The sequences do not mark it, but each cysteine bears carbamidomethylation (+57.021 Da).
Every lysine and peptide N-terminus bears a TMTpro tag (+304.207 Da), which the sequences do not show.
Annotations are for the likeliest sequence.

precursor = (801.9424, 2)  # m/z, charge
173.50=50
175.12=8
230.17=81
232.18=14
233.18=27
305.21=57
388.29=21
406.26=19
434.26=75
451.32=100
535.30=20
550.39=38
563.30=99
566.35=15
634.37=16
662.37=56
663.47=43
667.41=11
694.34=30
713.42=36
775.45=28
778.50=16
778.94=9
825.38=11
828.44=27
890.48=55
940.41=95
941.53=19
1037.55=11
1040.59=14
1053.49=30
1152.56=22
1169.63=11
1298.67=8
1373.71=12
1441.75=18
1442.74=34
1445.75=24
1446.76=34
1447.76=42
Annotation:
mz,ion
305.21,tag ion
406.26,a(1)
434.26,b(1)
451.32,y(1)
535.30,a(2)
550.39,y(2)
563.30,b(2)
663.47,y(3)
694.34,b(3)
778.50,y(4)
825.38,b(4)
940.41,b(5)
1040.59,y(6)
1053.49,b(6)
1152.56,b(7)
1169.63,y(7)
Putative peptide: EEMMDIVK 0.99
Mods: only the fixed ones | Chemical formula: C57[13C]14H121N11[15N]4O21S2 | Precursor error: +3.0 ppm | Share of listed intensity explained: 51% | Backbone bonds with an ion: 7 of 7 | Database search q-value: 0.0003 | Measured neutral mass: 1601.870 Da | Order not fixed by the main ion series: none

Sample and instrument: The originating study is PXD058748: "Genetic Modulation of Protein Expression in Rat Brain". The sample under study is from Rattus norvegicus. Sample conditions: material: whole brain. The protease here was trypsin. Measured on Orbitrap Fusion (HCD).